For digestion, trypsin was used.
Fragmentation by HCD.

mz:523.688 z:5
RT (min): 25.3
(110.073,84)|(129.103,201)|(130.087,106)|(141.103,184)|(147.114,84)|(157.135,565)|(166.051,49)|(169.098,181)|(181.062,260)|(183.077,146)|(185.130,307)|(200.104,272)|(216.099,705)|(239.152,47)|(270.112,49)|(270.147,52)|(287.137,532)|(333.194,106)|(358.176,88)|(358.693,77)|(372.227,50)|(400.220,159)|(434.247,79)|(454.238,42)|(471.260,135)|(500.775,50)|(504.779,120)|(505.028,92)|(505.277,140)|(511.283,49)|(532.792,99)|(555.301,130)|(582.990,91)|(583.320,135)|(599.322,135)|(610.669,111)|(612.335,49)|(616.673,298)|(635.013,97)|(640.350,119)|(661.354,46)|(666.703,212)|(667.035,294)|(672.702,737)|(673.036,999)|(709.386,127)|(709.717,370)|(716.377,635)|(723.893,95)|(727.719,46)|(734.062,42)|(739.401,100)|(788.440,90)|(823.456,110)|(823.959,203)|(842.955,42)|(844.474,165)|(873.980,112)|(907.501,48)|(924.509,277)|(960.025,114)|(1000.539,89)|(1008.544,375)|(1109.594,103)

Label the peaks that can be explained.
{"y1 +K": 147.114, "y2 +W": 333.194, "y3 +T": 434.247, "y6 +PGQ": 716.377, "y6 2+": 358.693, "y7 +K": 844.474, "y9 +HQ": 1109.594, "y9 2+": 555.301, "y12 2+ +SHL": 723.893, "y14 2+ +AK": 823.456, "y15 2+ +T": 873.980, "y15 3+": 582.990, "y16 2+ +T": 924.509, "y16 3+": 616.673, "y17 2+ +A": 960.025, "y17 3+": 640.350, "y18 2+ +P": 1008.544, "y18 3+": 672.702, "b2 +SQ": 216.099, "b3 +A": 287.137, "b4 +I": 400.220, "b5 +A": 471.260, "b6 +Q": 599.322, "y1-H2O": 129.103, "y1-NH3": 130.087, "b3-NH3": 270.112, "a4": 372.227, "internal PA-CO": 141.103, "internal AI-CO": 157.135, "internal PA": 169.098, "internal AI": 185.130, "internal QA": 200.104, "internal PAT": 270.147, "immonium H": 110.073, "y15 3+ isotope": 583.320, "y18 3+ isotope": 673.036, "y14 2+ isotope": 823.959}

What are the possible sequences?
  SQAIAQPATTAKSHLHQKPGQTWK, probability 99%

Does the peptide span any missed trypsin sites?
The sequence shows 1: after K12.

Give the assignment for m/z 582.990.
Assignment for m/z 582.990: y15 3+, i.e. the last 15 residues (TAKSHLHQKPGQTWK), charge 3+.

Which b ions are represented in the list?
b2, b3, b4, b5 and b6.